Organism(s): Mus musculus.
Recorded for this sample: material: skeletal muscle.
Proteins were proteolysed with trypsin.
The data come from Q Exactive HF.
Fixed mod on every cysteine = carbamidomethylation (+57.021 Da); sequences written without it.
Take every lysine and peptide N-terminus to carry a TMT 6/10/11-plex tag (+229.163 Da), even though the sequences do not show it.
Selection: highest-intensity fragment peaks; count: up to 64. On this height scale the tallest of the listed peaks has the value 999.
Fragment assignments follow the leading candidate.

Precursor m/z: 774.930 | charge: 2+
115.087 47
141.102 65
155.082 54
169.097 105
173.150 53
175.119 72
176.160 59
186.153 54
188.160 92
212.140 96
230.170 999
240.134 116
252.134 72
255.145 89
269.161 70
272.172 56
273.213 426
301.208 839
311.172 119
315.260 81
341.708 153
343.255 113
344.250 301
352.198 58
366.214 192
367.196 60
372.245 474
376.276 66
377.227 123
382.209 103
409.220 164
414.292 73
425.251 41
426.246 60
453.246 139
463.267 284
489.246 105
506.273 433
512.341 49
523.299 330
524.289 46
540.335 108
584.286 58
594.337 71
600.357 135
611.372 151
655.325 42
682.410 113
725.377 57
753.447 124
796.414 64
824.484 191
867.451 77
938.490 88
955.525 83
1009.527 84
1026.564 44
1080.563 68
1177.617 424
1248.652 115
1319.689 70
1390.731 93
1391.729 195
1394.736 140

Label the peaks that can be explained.
175.12: y1
272.17: y2
426.25: y4
523.30: y5
594.34: y6
725.38: y7
796.41: y8
867.45: y9
938.49: y10
1009.53: y11
1080.56: y12
1177.62: y13
1248.65: y14
301.21: b1
372.25: b2
540.34: b4
611.37: b5
682.41: b6
753.45: b7
824.48: b8
955.53: b9
1026.56: b10
255.15: y2-NH3
409.22: y4-NH3
506.27: y5-NH3
273.21: a1
344.25: a2
512.34: a4
141.10: int. AP-CO
155.08: int. PG
169.10: int. AP
240.13: int. APA
252.13: int. PPG
311.17: int. APAA
382.21: int. PAAAA
453.25: int. PAAAAA
230.17: cleaved tag

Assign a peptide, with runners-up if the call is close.
#1 AAPAAAAAMAPPGPR - 99%

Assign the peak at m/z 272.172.
Peak m/z 272.172 -> y2: the last 2 residues (PR), charge 1+.

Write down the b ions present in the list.
b1, b2, b4, b5, b6, b7, b8, b9 and b10.

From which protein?
Dihydrolipoyllysine-residue acetyltransferase component of pyruvate dehydrogenase complex, mitochondrial (Dlat, Q8BMF4), residues 392 to 406.